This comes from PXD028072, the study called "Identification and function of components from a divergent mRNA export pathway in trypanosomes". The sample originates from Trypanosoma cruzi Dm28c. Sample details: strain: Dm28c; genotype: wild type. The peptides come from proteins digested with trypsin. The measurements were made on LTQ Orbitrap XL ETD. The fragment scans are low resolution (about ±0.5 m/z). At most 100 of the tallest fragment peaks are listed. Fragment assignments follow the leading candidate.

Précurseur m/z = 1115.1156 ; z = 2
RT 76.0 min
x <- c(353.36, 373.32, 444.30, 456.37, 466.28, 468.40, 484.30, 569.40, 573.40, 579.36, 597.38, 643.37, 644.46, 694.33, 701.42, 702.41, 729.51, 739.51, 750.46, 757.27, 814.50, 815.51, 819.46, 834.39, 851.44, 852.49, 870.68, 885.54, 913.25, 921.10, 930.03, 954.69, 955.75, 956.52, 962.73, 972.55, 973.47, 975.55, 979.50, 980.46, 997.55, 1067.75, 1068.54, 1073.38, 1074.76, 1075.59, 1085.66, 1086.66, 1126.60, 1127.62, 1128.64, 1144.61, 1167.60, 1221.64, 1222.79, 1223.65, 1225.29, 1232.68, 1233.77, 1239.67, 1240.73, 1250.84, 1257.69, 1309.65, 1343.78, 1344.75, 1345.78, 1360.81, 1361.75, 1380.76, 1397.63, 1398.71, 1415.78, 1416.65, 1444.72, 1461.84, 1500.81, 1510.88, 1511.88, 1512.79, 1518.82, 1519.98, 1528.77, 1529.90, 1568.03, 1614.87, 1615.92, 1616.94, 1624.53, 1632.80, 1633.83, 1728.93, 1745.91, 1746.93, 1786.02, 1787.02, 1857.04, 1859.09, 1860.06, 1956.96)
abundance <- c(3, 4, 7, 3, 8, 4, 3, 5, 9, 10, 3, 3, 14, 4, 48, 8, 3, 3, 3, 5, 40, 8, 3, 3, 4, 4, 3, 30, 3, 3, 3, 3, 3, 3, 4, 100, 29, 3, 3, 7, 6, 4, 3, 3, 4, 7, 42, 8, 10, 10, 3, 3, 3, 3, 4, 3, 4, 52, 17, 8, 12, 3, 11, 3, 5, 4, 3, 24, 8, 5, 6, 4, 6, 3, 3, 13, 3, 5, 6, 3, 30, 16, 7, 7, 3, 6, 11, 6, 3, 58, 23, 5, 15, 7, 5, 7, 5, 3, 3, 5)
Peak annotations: 373.32 y3, 444.30 y4, 456.37 a5, 466.28 b5-H2O, 484.30 b5, 569.40 a6, 573.40 y5, 579.36 b6-H2O, 597.38 b6, 644.46 y6, 694.33 b7-NH3, 701.42 y7, 702.41 y7 isotope, 750.46 b8-H2O, 814.50 y8, 815.51 y8 isotope, 851.44 b9-H2O, 885.54 y9, 930.03 y18++, 972.55 y10, 973.47 y10 isotope, 979.50 b10-H2O, 980.46 b10-NH3, 997.55 b10, 1085.66 y11, 1086.66 y11 isotope, 1126.60 b11-H2O, 1127.62 b11-NH3, 1128.64 b11-NH3 isotope, 1144.61 b11, 1232.68 y12, 1233.77 y12 isotope, 1239.67 b12-H2O, 1240.73 b12-NH3, 1257.69 b12, 1343.78 y13-NH3, 1344.75 b13, 1345.78 b13 isotope, 1360.81 y13, 1361.75 y13 isotope, 1415.78 b14, 1416.65 b14 isotope, 1444.72 y14-NH3, 1461.84 y14, 1510.88 b15-H2O, 1511.88 b15-NH3, 1512.79 b15-NH3 isotope, 1518.82 y15, 1519.98 y15 isotope, 1528.77 b15, 1529.90 b15 isotope, 1614.87 y16-H2O, 1615.92 y16-NH3, 1616.94 y16-NH3 isotope, 1632.80 y16, 1633.83 y16 isotope, 1728.93 y17-NH3, 1745.91 y17, 1746.93 y17 isotope, 1786.02 b18, 1857.04 b19, 1859.09 y18, 1860.06 y18 isotope
Best candidate: EGLALINGTQFISALGAEAVVR (high)
Modified residues: none; Elemental formula: C99H165N27O31; Monoisotopic mass: 2228.2165 Da; Explained intensity: 86%; Protein: Histidine ammonia-lyase (TCDM_05967, V5BD20); Taxon: Trypanosoma cruzi; Observed mass: 2228.217 Da; Residues whose order the peaks leave open: E1-A4, V20-R22